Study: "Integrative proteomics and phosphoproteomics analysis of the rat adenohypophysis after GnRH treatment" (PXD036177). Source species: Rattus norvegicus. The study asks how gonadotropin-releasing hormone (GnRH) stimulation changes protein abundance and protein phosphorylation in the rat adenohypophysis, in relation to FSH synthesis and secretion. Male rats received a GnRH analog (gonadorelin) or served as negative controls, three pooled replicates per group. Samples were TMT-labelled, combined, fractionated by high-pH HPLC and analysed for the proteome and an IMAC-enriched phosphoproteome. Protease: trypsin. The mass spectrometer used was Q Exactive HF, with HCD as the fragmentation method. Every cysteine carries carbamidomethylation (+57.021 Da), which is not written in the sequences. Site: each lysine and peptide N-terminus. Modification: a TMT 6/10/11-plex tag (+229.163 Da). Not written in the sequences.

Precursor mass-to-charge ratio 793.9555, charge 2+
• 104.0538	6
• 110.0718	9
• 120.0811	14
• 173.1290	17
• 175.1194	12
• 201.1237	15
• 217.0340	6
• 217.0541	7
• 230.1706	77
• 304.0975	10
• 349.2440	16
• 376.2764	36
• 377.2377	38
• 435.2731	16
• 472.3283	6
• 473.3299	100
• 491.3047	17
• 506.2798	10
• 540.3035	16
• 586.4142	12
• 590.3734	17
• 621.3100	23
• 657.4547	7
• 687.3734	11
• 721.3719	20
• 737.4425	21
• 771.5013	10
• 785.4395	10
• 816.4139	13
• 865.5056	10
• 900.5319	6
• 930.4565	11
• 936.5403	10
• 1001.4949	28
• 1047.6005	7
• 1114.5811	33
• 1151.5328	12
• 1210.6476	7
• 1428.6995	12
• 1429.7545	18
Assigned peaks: 473.33 y2, 230.17 cleaved tag, 377.24 b1, 376.28 y1, 1114.58 b7, 1001.49 b6, 540.30 b2, 349.24 a1, 120.08 immonium F, 816.41 b4, 586.41 y3, 687.37 b3, 930.46 b5, 785.44 parent-NH3^2, 771.50 y5, 1047.60 y7, 657.45 y4, 900.53 y6
Shortlist:
  FYFENALPK 0.99
Mods: only the fixed ones | Theoretical neutral mass: 1585.8910 Da | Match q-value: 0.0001 | Organism: Rattus norvegicus | Neutral mass: 1585.896 Da | Residues whose order the peaks leave open: none